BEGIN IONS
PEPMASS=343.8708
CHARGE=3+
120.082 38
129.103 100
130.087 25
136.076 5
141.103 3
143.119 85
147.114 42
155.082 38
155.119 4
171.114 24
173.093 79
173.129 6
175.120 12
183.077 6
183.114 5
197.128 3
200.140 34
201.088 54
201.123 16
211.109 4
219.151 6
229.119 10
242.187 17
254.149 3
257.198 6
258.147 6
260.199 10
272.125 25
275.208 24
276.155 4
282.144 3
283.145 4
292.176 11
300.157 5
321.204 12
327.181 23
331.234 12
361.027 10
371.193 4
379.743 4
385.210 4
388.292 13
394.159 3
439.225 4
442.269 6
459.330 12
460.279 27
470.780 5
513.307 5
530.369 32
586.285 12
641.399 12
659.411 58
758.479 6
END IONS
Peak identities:
ion	m/z
y1-H2O	129.103
y1-NH3	130.087
internal-AV-CO	143.119
y1	147.114
internal-AV	171.114
a2	173.093
b2-H2O	183.077
b2	201.088
internal-VE-CO	201.123
internal-VE-H2O	211.109
internal-VE	229.119
internal-LK	242.187
y2-H2O	257.198
b3	272.125
y2	275.208
internal-EAV-H2O	282.144
internal-EAV	300.157
y6-H2O++	321.204
b4	371.193
y7++	379.743
internal-EAAL	385.210
y3	388.292
y4	459.330
y9-H2O++	470.780
y5	530.369
y6-H2O	641.399
y6	659.411
y7	758.479
Call: AEAVEAALKK
Est. probability: 99%
PTMs: none; Chemical formula: C45H80N12O15; Precursor mass error: +3.8 ppm; Share of listed intensity explained: 70%; Bond coverage: 8 of 9

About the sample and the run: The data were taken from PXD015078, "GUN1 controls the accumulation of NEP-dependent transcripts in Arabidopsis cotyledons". Sample organism: Arabidopsis thaliana. Conditions of this sample: strain: Col-0; genotype: wild type; material: seedlings (cotyledons); treatment: none (no lincomycin); time: 6 days after sowing; extract: soluble protein fraction. Digested with trypsin. Instrument | Q Exactive.